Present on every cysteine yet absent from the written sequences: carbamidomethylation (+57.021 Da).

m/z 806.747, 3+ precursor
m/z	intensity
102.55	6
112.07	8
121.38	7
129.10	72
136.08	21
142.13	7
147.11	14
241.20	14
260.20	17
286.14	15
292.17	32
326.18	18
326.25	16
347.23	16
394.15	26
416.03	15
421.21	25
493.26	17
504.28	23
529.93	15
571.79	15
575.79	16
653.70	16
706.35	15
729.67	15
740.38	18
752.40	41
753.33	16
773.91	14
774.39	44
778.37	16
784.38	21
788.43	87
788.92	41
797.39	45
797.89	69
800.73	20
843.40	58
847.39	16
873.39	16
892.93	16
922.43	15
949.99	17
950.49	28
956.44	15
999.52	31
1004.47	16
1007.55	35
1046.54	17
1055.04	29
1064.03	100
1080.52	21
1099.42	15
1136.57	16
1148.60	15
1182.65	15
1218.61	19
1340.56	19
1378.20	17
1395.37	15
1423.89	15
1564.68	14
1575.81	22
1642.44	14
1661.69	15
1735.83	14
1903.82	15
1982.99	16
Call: YKEVGEHPPLSSSPVEHEGVLK, probability 90%
Modifications: none
Monoisotopic mass: 2417.2227 Da
Intensity explained: 48%
Bond coverage: 9 of 21
Measured neutral mass: 2417.219 Da
What each peak is: {"129.10": "y1-H2O", "136.08": "imm. Y", "147.11": "y1", "260.20": "y2", "286.14": "int. EVG", "292.17": "b2", "421.21": "b3", "504.28": "y9++", "575.79": "b10++", "706.35": "b13++", "752.40": "y21+++", "788.43": "y15++", "800.73": "prec-H2O+++", "843.40": "b7", "922.43": "b8-H2O", "949.99": "y18++", "950.49": "y18++ iso1", "999.52": "y19++", "1007.55": "y9", "1055.04": "y20-H2O++", "1064.03": "y20++", "1136.57": "b21++", "1575.81": "y15"}

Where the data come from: Fragmentation method: HCD. Sample: chemically synthesised peptides.